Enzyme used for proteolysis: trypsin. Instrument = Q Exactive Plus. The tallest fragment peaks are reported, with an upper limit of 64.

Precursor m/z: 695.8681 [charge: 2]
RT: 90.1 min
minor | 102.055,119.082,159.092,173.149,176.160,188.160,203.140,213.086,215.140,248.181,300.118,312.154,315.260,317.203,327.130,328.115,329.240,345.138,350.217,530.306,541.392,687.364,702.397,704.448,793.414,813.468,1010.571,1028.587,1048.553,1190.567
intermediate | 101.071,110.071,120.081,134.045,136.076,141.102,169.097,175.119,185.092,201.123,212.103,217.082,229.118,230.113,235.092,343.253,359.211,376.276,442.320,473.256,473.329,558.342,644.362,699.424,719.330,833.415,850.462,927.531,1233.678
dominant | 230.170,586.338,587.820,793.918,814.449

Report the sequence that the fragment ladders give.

Neutral mass 1389.722 Da (precursor m/z 695.8681, 2+).

Reading from the N-terminal end, the b series starts at a proton (1.007):
b1 359.211: +358.204 = E with the terminal +229.16
b2 473.256: +114.045 = N
b3 586.338: +113.082 = L/I
b4 699.424: +113.086 = L/I
b5 814.449: +115.025 = D
b6 927.531: +113.082 = L/I
b7 1028.587: +101.056 = T
The whole peptide (MH+ - H2O) lies 344.13 above the last b ion, matching an unread stretch

The steps fix (tmt)-ENLLDLT<344.13>, where a mass stands for residues that they leave open. L stands for leucine or isoleucine, which have the same mass.

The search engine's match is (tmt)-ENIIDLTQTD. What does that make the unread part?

344.13 Da is QTD, whose residues add up to 344.133.
The peptide's calculated mass is 1389.719 Da.

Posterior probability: 0.99
Explained peaks:
* 101.071 = imm Q
* 102.055 = imm E
* 134.045 = y(1)
* 217.082 = y(2)-18
* 230.170 = tag ion
* 235.092 = y(2)
* 345.138 = y(3)-18
* 359.211 = b(1)
* 473.256 = b(2)
* 558.342 = a(3)
* 586.338 = b(3)
* 699.424 = b(4)
* 814.449 = b(5)
* 927.531 = b(6)
* 1010.571 = b(7)-18
* 1028.587 = b(7)